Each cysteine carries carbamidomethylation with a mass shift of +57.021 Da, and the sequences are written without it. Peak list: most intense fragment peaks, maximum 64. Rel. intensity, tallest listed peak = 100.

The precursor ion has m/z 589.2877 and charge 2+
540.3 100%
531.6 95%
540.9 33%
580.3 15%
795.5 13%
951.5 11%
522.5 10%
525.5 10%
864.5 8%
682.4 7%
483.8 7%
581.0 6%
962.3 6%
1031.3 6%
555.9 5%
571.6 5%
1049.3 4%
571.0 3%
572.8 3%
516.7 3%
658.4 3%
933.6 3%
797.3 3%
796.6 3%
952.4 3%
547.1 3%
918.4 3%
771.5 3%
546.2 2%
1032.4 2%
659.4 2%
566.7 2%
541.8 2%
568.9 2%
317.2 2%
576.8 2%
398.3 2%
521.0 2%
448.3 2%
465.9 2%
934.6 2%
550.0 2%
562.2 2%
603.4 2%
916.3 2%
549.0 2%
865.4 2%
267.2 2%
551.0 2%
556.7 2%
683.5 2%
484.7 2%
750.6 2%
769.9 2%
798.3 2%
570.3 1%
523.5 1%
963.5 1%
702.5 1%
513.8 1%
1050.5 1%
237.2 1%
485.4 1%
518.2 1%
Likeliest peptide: KSS[+79.9663]LSFMGIK, moderate, 80%; or KSSLS[+79.9663]FMGIK, very weak, 10%; or KS[+79.9663]SLSFMGIK, very weak, 10%
Measured neutral mass: 1176.561 Da
Fragment assignments (first sequence): [(525.5, "y9^2+"), (540.3, "precursor-98^2+"), (580.3, "precursor-18^2+"), (682.4, "y6"), (683.5, "y6 isotope"), (795.5, "y7"), (796.6, "y7 isotope"), (864.5, "y8-98"), (865.4, "y8-98 isotope"), (918.4, "b8"), (933.6, "b9-98"), (934.6, "b9-98 isotope"), (951.5, "y9-98"), (952.4, "y9-98 isotope"), (962.3, "y8"), (963.5, "y8 isotope"), (1049.3, "y9")]

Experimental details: The biological material was derived from Arabidopsis thaliana. Conditions of this sample: material: guard cell protoplasts; extract: phosphopeptides (HAMMOC enrichment). The proteins had been digested by trypsin. The instrument was LTQ Orbitrap. Expect fragment mass errors of up to 0.5 m/z.